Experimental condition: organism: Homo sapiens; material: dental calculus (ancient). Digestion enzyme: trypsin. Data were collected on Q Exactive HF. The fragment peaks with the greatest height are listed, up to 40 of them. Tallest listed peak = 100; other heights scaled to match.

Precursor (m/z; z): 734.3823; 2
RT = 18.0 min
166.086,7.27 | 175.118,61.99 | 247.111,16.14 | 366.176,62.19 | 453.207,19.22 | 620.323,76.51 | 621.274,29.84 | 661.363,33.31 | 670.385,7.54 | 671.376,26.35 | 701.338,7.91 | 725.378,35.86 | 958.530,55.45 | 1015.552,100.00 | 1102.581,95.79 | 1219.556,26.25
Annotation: 175.118 is y(1), 661.363 is y(6), 958.530 is y(9), 1015.552 is y(10), 1102.581 is y(11), 620.323 is y(12)²⁺, 366.176 is b(3), 453.207 is b(4), 725.378 is prec-H2O²⁺
Best match: LDHSGPTVSQTVAR
Confidence in the match: 0.90
Molecular formula: C61H102N20O22
Monoisotopic mass: 1466.7478 Da
Backbone bonds with an ion: 6 of 13